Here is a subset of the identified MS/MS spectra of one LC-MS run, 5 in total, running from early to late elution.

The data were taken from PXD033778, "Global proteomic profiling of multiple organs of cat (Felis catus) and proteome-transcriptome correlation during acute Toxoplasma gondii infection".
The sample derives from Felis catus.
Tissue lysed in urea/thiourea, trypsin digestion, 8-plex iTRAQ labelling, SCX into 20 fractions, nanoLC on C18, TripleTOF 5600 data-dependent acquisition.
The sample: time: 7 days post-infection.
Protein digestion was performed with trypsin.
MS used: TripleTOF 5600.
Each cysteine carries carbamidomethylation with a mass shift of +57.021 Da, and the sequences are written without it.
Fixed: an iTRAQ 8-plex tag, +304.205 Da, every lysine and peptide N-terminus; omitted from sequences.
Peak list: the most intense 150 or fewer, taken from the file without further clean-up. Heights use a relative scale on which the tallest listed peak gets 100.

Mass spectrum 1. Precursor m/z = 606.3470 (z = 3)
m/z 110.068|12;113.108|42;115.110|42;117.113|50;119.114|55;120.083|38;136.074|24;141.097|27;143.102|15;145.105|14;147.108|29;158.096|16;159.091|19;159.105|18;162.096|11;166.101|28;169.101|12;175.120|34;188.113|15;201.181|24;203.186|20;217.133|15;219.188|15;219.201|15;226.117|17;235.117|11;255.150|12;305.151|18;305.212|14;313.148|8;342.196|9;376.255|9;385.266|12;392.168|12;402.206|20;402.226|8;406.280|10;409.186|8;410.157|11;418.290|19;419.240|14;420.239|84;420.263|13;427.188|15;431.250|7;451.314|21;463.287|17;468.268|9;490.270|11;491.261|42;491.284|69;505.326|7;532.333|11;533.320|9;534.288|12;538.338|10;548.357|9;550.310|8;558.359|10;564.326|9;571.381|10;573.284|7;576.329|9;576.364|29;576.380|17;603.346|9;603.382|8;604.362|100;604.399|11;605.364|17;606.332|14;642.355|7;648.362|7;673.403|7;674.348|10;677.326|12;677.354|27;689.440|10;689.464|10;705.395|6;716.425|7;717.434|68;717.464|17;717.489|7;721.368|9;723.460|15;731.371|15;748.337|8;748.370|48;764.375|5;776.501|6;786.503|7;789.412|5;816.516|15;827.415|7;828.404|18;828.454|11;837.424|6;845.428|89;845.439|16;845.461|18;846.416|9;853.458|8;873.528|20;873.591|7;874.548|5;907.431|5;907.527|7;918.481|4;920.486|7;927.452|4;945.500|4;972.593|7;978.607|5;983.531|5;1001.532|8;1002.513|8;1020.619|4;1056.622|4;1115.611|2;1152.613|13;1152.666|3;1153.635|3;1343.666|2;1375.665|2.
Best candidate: DALLVGVPAGSNPFR [99%]
Modifications: only the fixed ones | Elemental formula: C75[13C]7H133N22[15N]O23 | Theoretical neutral mass: 1816.0150 Da | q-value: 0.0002 | Source protein: Guanine nucleotide-binding protein subunit gamma (GNG10, A0ABI7WI94) | Organism: Felis catus | Measured neutral mass: 1816.019 Da
Annotated peaks: 113.108: reporter ion, 115.110: reporter ion, 117.113: reporter ion, 119.114: reporter ion, 175.120: y1, 226.117: int(PAG), 305.212: cleaved tag, 313.148: int(PAGS), 402.206: y3-NH3, 419.240: y3, 420.239: b1, 463.287: a2, 491.284: b2, 576.364: a3, 604.362: b3, 605.364: b3 M+1, 677.326: y6, 717.434: b4, 748.370: y7, 816.516: b5, 827.415: y8-H2O, 828.404: y8-NH3, 845.428: y8, 873.528: b6, 927.452: y9-NH3, 972.593: b7, 1001.532: y10

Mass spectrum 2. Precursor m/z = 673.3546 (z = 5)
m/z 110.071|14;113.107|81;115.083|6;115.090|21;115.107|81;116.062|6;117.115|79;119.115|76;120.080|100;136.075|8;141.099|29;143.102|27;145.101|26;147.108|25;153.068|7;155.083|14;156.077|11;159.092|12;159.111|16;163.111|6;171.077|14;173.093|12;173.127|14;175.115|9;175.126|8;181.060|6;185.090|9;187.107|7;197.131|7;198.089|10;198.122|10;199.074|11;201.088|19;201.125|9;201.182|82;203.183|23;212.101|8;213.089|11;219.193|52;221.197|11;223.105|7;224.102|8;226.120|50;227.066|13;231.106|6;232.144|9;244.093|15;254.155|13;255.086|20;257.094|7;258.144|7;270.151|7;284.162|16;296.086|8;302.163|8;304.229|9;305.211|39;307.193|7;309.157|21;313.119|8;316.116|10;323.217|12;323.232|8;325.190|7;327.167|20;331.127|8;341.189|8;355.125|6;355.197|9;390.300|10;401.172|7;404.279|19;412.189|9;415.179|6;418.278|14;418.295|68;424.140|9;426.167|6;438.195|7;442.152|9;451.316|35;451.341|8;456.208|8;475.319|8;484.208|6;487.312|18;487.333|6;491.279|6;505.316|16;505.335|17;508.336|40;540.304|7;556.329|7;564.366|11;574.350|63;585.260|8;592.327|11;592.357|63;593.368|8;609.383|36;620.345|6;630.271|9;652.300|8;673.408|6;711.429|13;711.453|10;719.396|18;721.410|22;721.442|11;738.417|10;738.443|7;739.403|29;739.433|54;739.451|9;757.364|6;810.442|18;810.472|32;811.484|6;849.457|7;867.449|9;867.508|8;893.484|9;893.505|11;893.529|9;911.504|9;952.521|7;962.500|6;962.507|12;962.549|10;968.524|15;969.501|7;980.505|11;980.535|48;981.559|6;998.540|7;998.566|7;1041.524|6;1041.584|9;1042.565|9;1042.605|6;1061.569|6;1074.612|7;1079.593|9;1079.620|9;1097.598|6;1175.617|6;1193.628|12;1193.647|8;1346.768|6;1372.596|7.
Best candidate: LSSFATSVAEDQSVASLTAPQTEETGK [90%]
Modifications: only the fixed ones | Elemental formula: C130[13C]14H236N36[15N]2O53 | Theoretical neutral mass: 3361.7350 Da | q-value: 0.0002 | Source protein: Microtubule associated protein 1A (MAP1A, A0ABI7Z5R3) | Organism: Felis catus | Measured neutral mass: 3361.737 Da
Annotated peaks: 113.107: reporter ion, 115.107: reporter ion, 117.115: reporter ion, 119.115: reporter ion, 258.144: int(SVA), 305.211: cleaved tag, 309.157: int(PQT-H2O), 327.167: int(PQT), 390.300: a1, 415.179: int(VAED), 418.295: b1, 451.316: y1, 456.208: int(PQTE), 487.312: b2-H2O, 505.335: b2, 508.336: y2, 564.366: a3, 574.350: b3-H2O, 592.357: b3, 609.383: y3, 711.429: a4, 721.410: b4-H2O, 738.417: y4, 739.433: b4, 810.472: b5, 849.457: y5-H2O, 893.505: b6-H2O, 911.504: b6, 968.524: y6, 980.535: b7-H2O, 998.540: b7, 1079.593: b8-H2O, 1097.598: b8, 1175.617: y8-H2O, 1193.628: y8

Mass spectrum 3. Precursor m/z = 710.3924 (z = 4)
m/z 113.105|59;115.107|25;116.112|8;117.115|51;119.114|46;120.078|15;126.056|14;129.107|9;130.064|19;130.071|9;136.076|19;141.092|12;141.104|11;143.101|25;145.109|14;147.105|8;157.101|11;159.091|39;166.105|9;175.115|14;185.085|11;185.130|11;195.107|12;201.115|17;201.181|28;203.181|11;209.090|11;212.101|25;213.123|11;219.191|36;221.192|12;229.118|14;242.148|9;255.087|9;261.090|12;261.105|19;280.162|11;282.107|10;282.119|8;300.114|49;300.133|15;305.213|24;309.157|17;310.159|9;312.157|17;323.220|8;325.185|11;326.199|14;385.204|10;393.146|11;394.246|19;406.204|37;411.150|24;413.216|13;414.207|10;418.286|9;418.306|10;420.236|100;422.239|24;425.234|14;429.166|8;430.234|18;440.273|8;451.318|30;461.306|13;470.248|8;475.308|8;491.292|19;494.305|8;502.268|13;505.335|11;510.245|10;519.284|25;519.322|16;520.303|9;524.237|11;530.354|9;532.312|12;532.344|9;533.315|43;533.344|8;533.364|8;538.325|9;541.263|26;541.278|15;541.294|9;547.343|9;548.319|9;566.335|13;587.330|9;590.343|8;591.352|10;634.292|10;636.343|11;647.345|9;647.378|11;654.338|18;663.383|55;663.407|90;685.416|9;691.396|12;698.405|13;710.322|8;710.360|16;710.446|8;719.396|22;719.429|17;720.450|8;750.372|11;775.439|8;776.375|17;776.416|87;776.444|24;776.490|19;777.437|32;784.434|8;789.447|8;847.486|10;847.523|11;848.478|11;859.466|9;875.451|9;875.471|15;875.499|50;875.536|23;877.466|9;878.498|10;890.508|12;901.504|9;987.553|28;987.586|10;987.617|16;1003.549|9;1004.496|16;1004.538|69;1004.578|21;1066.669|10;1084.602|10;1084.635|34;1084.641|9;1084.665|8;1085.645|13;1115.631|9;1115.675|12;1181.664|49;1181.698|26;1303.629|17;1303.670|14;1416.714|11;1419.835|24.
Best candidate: DIWGVEPSDLQIPPPNLPKD [99%]
Modifications: only the fixed ones | Elemental formula: C116[13C]14H204N30[15N]2O38 | Theoretical neutral mass: 2837.5425 Da | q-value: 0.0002 | Source protein: Alpha-1,4 glucan phosphorylase (PYGL, A0ABI7VWS2) | Organism: Felis catus | Measured neutral mass: 2837.540 Da
Annotated peaks: 113.105: reporter ion, 115.107: reporter ion, 116.112: reporter ion, 117.115: reporter ion, 119.114: reporter ion, 159.091: Imm-W, 305.213: cleaved tag, 309.157: int(PPN), 325.185: int(PNL), 406.204: int(PPPN), 420.236: b1, 422.239: int(PPNL), 505.335: a2, 533.315: b2, 541.263: int(PSDLQ), 566.335: y2, 591.352: y8^2, 663.407: y3, 691.396: a3, 719.396: b3, 776.416: b4, 776.490: y4, 875.499: b5, 890.508: y5, 987.586: y6, 1004.538: b6, 1084.635: y7, 1085.645: y7 M+1, 1181.698: y8, 1303.629: b9, 1416.714: b10

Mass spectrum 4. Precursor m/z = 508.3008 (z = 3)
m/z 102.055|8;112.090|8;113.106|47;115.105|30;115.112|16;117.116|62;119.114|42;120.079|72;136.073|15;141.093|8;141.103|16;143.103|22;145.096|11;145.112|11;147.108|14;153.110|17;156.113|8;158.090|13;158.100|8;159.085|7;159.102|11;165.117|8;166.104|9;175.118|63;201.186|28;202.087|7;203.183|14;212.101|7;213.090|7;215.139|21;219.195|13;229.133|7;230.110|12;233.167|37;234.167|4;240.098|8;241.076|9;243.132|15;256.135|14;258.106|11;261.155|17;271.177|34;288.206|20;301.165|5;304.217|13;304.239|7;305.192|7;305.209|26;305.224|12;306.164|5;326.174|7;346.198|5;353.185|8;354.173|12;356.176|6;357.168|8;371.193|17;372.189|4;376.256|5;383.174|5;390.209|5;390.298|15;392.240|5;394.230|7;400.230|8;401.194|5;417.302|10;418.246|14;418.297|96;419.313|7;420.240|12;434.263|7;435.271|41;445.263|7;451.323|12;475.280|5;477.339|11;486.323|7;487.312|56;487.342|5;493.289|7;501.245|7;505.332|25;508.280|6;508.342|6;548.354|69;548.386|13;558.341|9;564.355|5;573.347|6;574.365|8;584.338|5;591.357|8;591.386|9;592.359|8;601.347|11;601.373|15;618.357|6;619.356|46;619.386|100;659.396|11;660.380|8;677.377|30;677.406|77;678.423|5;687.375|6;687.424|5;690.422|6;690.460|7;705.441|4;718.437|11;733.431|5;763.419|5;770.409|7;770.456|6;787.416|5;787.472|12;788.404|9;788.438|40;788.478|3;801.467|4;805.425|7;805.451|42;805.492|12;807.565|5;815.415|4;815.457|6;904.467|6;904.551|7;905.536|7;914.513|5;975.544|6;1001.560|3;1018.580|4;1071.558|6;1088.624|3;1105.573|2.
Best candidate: LSNVQELFLR [99%]
Modifications: only the fixed ones | Elemental formula: C62[13C]7H115N18[15N]O19 | Theoretical neutral mass: 1521.8822 Da | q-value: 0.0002 | Source protein: LRRCT domain-containing protein (SLITRK1, A0ABI7WM04) | Organism: Felis catus | Measured neutral mass: 1521.881 Da
Annotated peaks: 102.055: Imm-E, 113.106: reporter ion, 115.105: reporter ion, 115.112: reporter ion, 117.116: reporter ion, 119.114: reporter ion, 158.090: y1-NH3, 175.118: y1, 215.139: int(EL-CO), 240.098: int(QE-H2O), 243.132: int(EL), 258.106: int(QE), 271.177: y2-NH3, 288.206: y2, 371.193: int(QEL), 390.298: a1, 394.230: y6-H2O^2, 418.246: y3-NH3, 418.297: b1, 435.271: y3, 477.339: a2, 487.312: b2-H2O, 505.332: b2, 548.354: y4, 591.386: a3, 601.373: b3-H2O, 659.396: y5-H2O, 660.380: y5-NH3, 677.406: y5, 718.437: b4, 788.438: y6-NH3, 805.451: y6, 975.544: b6, 1001.560: y8-NH3, 1018.580: y8, 1088.624: b7

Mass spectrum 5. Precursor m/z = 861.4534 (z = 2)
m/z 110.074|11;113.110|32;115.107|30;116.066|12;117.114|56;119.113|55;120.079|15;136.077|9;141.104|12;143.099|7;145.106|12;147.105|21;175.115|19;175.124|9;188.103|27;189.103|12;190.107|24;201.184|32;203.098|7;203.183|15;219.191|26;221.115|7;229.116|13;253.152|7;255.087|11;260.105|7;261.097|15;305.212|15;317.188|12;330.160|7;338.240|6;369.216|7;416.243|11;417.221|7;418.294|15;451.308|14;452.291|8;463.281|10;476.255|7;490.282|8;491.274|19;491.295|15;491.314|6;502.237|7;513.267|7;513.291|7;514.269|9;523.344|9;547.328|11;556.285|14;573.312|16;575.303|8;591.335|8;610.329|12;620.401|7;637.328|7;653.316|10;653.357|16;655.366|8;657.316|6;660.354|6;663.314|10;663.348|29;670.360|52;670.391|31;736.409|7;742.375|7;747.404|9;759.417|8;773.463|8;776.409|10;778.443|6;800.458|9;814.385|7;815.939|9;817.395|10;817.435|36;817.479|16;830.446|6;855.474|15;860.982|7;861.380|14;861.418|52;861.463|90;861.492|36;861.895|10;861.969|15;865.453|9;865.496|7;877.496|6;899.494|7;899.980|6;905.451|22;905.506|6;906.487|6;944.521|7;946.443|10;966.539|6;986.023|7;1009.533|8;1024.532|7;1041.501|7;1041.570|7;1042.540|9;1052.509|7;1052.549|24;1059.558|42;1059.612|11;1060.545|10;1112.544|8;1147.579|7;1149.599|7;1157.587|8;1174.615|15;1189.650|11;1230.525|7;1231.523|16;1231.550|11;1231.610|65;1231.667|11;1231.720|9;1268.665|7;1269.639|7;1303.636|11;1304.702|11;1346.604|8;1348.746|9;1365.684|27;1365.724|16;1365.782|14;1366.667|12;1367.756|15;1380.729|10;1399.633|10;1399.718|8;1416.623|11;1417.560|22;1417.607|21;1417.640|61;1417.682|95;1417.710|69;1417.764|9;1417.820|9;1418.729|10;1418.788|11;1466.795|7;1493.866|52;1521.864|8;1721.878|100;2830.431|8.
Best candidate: WGDIEFPPPFGR [90%]
Modifications: only the fixed ones | Elemental formula: C76[13C]7H116N19[15N]O20 | Theoretical neutral mass: 1720.8880 Da | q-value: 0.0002 | Source protein: ATP-citrate synthase (ACLY, A0ABI8A244) | Organism: Felis catus | Measured neutral mass: 1720.892 Da
Annotated peaks: 113.110: reporter ion, 115.107: reporter ion, 117.114: reporter ion, 119.113: reporter ion, 305.212: cleaved tag, 476.255: y4, 491.295: b1, 556.285: y5-NH3, 573.312: y5, 663.348: b3, 670.360: y6, 776.409: b4, 817.435: y7, 905.451: b5, 1041.570: y9-H2O, 1042.540: y9-NH3, 1052.549: b6, 1059.558: y9, 1149.599: b7, 1231.610: y11